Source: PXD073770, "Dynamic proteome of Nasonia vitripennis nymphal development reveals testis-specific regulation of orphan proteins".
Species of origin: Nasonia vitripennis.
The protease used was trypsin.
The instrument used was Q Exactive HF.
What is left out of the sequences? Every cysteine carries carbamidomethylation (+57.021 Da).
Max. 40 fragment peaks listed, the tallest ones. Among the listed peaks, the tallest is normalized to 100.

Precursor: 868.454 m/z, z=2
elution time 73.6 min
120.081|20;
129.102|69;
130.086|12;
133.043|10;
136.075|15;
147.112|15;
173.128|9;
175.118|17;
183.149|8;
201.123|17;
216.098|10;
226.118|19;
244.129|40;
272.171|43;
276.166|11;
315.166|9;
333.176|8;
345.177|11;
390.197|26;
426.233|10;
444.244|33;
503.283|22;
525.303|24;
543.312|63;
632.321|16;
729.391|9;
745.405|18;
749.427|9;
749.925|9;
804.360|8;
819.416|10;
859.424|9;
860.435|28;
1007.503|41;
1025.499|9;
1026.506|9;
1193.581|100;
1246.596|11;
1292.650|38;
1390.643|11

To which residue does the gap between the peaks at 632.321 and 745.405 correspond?
A residue mass of 113.084, that of leucine or isoleucine (L/I), matches the observed gap of 113.084.

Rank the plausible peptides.
VTDKVWFDIEIGGEK
Probability: 0.90

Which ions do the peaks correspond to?
120.081 [imm. F]; 129.102 [y1-H2O]; 130.086 [y1-NH3]; 147.112 [y1]; 173.128 [a2]; 201.123 [b2]; 244.129 [int DK]; 315.166 [y3-H2O]; 333.176 [y3]; 345.177 [int TDK]; 390.197 [y4]; 426.233 [b4-H2O]; 444.244 [b4]; 503.283 [y5]; 525.303 [b5-H2O]; 543.312 [b5]; 632.321 [y6]; 729.391 [b6]; 745.405 [y7]; 860.435 [y8]; 1007.503 [y9]; 1193.581 [y10]; 1292.650 [y11]

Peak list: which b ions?
b2, b4, b5 and b6.

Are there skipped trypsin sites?
1 (after K4).